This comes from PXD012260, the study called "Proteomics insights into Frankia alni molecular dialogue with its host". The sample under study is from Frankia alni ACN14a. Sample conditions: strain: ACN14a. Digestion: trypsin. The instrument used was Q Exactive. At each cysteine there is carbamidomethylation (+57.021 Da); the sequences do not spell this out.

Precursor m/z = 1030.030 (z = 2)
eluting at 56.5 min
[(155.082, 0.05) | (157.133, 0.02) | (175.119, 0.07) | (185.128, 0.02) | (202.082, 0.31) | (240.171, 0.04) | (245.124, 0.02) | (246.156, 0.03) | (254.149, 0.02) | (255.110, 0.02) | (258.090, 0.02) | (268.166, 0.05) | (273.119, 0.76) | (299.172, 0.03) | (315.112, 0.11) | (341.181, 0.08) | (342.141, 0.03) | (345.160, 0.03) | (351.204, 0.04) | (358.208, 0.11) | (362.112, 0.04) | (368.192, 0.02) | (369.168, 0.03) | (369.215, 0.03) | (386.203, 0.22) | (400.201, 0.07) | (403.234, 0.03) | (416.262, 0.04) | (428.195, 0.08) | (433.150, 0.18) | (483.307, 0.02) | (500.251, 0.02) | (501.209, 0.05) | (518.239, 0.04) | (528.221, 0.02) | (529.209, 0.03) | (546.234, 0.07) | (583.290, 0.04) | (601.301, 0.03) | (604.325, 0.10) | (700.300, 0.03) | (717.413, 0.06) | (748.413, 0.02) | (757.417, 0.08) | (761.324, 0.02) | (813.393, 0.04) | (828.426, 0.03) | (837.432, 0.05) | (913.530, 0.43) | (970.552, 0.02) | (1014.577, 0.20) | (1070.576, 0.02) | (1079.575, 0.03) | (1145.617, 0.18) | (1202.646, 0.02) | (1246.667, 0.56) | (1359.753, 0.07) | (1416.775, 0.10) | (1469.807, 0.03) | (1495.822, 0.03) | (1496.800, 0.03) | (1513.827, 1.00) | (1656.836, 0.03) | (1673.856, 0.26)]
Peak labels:
* 155.082 = int PG
* 157.133 = int AI-CO
* 175.119 = y1
* 185.128 = int AI
* 202.082 = b2
* 245.124 = a3
* 246.156 = y2
* 255.110 = b3-H2O
* 258.090 = int CP
* 268.166 = int PGI
* 273.119 = b3
* 299.172 = int NAI
* 315.112 = int CPG
* 345.160 = int AIC
* 358.208 = a4
* 368.192 = b4-H2O
* 369.215 = int PGIT
* 386.203 = b4
* 416.262 = y4
* 428.195 = int ICPG
* 500.251 = int PGITM
* 518.239 = a5
* 528.221 = b5-H2O
* 529.209 = b5-NH3
* 546.234 = b5
* 601.301 = int PGITMT
* 604.325 = y6
* 717.413 = y7
* 748.413 = y15-H2O^2+
* 757.417 = y15^2+
* 813.393 = b8
* 828.426 = y16-H2O^2+
* 837.432 = y16^2+
* 913.530 = y9
* 1014.577 = y10
* 1145.617 = y11
* 1246.667 = y12
* 1359.753 = y13
* 1416.775 = y14
* 1495.822 = y15-H2O
* 1496.800 = y15-NH3
* 1513.827 = y15
* 1656.836 = y16-NH3
* 1673.856 = y16
Candidate sequences:
* SNAICPGITMTPVLGMGIAR (0.99)
Elemental formula: C87H151N25O26S3
Bond coverage: 15 of 19
From protein: Short-chain dehydrogenase, SDR family (FRAAL0322, Q0RTV0)
Location: 180-199
Protein's organism: Frankia alni
Neutral mass: 2058.045 Da
Order not shown by the fragments: S1-N2, P12-V13, G15-M16, G17-I18